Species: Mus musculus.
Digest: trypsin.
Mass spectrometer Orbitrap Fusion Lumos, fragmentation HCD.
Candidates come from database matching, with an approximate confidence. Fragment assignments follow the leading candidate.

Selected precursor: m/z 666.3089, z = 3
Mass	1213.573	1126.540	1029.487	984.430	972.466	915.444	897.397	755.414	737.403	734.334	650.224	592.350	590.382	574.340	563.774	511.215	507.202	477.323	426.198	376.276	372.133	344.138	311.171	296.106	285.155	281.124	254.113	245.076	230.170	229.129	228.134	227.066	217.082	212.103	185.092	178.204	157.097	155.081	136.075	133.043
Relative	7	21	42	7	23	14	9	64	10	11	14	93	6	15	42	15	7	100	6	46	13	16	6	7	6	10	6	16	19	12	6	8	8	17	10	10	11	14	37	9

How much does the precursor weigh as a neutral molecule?
1995.905 Da, calculated as (m/z − 1.00728) × 3.

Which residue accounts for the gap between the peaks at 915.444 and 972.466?
Observed difference: 57.022. Matching residue: glycine (G). Residue mass: 57.021.

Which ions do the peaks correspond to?
376.276 y1 | 477.323 y2 | 592.350 y3 | 755.414 y4 | 915.444 y5 | 972.466 y6 | 1029.487 y7 | 1126.540 y8 | 563.774 y8++ | 1213.573 y9 | 245.076 b2 | 574.340 y3-H2O | 737.403 y4-H2O | 227.066 b2-H2O | 511.215 b5-H2O | 217.082 a2 | 155.081 internal-PG | 157.097 internal-SP-CO | 185.092 internal-SP | 212.103 internal-PGG | 228.134 internal-LN | 285.155 internal-LNG | 372.133 internal-PGGC[+57.0215] | 650.224 internal-PGGC[+57.0215]YD | 133.043 imm(C(cam)) | 136.075 imm(Y) | 230.170 intact tag

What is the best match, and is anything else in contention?
EDLNGASPSPGGC[+57.0215]YDTK[+229.1629] (confidence 99%)